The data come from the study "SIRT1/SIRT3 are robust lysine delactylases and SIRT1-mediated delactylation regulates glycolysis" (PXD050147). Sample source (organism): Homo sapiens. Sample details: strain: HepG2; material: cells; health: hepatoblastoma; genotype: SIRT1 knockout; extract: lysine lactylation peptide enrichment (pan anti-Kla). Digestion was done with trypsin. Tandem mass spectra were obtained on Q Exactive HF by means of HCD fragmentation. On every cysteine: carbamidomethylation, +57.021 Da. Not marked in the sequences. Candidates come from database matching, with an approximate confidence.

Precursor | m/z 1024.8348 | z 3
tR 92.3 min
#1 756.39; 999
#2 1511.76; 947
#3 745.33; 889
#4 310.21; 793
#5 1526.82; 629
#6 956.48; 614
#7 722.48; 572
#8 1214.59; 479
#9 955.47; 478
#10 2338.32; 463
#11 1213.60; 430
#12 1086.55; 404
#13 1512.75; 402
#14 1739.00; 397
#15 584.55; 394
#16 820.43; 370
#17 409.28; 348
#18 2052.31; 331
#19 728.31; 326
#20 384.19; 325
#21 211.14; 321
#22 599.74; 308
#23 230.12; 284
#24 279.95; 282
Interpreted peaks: 1086.55 (y9) | 1214.59 (y10 +Q) | 1511.76 (y13 +PSL) | 756.39 (y13++) | 384.19 (b4) | 820.43 (b8)
Sequence: TPQGPPEIYSDTQFPSLQSTAK[Lactyl]HVESR
Match probability: 0.35
Could also be: nothing close